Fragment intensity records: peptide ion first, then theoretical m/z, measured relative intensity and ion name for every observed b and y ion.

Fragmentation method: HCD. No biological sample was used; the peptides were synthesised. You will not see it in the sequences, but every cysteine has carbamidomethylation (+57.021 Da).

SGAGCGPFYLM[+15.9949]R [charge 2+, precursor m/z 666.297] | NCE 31
145.061 38% b2
175.119 22% y1
216.098 34% b3
273.119 26% b4
322.154 21% y2
421.715 26% y6^2
433.150 12% b5
435.238 35% y3
450.226 12% y7^2
490.171 3% b6
530.241 15% y8^2
558.752 4% y9^2
594.270 3% y10^2
598.302 36% y4
734.293 2% b8
745.370 13% y5
842.423 64% y6
897.356 2% b9
899.444 100% y7
1059.475 21% y8
1116.496 23% y9
1187.534 2% y10

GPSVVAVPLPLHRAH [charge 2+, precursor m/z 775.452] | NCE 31
155.081 2% b2
156.077 7% y1
227.114 2% y2
242.114 5% b3
341.182 6% b4
383.215 3% y3
440.250 3% b5
470.777 4% y8^2
511.287 12% b6
520.274 1% y4
605.364 2% y11^2
610.356 8% b7
730.411 10% y6
843.495 2% y7
940.548 100% y8
1039.616 15% y9
1110.653 19% y10
1209.721 9% y11
1395.822 2% y13

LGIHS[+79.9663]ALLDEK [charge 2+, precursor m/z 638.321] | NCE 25
147.113 28% y1
276.155 100% y2
391.182 28% y3
421.256 23% b4
496.726 67% y8^2
504.266 36% y4
553.268 37% y9^2
581.779 46% y10^2
617.350 15% y5
659.291 13% b6
772.375 22% b7
855.386 40% y7
885.459 29% b8
1000.486 86% b9
1129.529 26% b10

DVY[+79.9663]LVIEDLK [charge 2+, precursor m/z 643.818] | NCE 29
147.113 12% y1
215.103 31% b2
260.197 22% y2
375.224 12% y3
458.132 50% b3
504.266 24% y4
571.216 27% b4
586.304 4% y9^2
617.350 54% y5
670.285 15% b5
716.419 40% y6
829.503 31% y7
1027.438 4% b8
1072.533 100% y8

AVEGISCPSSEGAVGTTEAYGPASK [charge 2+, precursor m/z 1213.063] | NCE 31
171.113 46% b2
234.145 18% y2
300.155 20% b3
357.177 55% b4
402.235 39% y4
459.256 100% y5
470.261 19% b5
557.293 14% b6
622.320 49% y6
693.357 41% y7
717.324 12% b7
822.399 17% y8
854.905 26% y18^2
923.447 26% y9
934.920 6% y19^2
988.440 6% b10
1024.495 16% y10
1063.489 11% y22^2
1081.516 97% y11
1180.584 40% y12
1251.622 9% y13
1308.643 53% y14
1437.686 15% y15
1524.718 14% y16
1611.750 6% y17
1708.802 88% y18
1868.833 11% y19
1955.865 14% y20

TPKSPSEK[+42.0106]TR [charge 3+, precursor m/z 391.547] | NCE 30
175.119 28% y1
199.108 8% b2
207.621 1% b4^2
223.640 12% y3^2
256.147 7% b5^2
276.167 61% y2
299.663 7% b6^2
327.203 10% b3
380.203 22% y6^2
414.235 36% b4
423.719 6% y7^2
446.272 100% y3
487.767 22% y8^2
511.287 1% b5
536.293 30% y9^2
575.315 81% y4
598.320 11% b6
662.347 35% y5
727.362 4% b7
759.400 48% y6
846.432 57% y7
974.527 4% y8

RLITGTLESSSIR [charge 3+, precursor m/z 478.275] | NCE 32
175.119 17% y1
270.192 3% b2
271.176 3% b5^2
275.153 1% y5^2
288.203 7% y2
375.235 15% y3
383.277 11% b3
462.267 29% y4
484.324 8% b4
541.346 24% b5
549.299 100% y5
642.393 71% b6
678.342 74% y6
755.477 31% b7
791.426 11% y7
884.520 6% b8

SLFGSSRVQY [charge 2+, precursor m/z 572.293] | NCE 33
182.081 14% y1
201.123 33% b2
310.140 3% y2
348.192 2% b3
472.235 5% y8^2
565.309 4% y4
652.341 11% y5
735.378 4% b7
739.373 27% y6
796.395 95% y7
834.447 3% b8
943.463 100% y8
962.505 4% b9